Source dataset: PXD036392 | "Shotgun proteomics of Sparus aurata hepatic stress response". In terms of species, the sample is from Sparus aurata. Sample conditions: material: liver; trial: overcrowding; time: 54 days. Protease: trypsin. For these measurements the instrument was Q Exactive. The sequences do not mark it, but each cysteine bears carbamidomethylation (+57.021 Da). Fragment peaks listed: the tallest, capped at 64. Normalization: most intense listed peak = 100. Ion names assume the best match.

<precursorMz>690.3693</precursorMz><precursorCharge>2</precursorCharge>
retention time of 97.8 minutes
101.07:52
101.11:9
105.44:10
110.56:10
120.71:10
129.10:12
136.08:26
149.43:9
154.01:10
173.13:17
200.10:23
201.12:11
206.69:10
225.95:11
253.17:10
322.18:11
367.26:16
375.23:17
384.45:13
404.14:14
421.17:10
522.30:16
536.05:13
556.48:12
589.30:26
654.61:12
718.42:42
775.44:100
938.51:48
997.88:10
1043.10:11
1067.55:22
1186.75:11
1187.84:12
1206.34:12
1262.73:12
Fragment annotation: y3+ +SLR at 375.23; y4+ +F at 522.30; y6+ +PV at 718.42; y7+ +G at 775.44; y8+ +Y at 938.51; y9+ +E at 1067.55; y10-H2O++ at 589.30; SL-CO internal at 173.13; AQ internal at 200.10; SL internal at 201.12; QEY internal at 421.17; Q immonium at 101.07; Y immonium at 136.08
What it could be:
1. LAQEYGPVFSLR: almost certain, 99%
Modified residues: none | Formula: C64H98N16O18 | Calculated mass: 1378.7245 Da | Precursor error: -0.3 ppm | Cleavages seen: 6 of 11 | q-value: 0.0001 | Protein match: Cytochrome P450, family 2, subfamily AD, polypeptide 3 (LOC115592005, A0A671VXF0) | Observed mass: 1378.724 Da | Order taken from the database: L1-Q3, P7-V8, S10-R12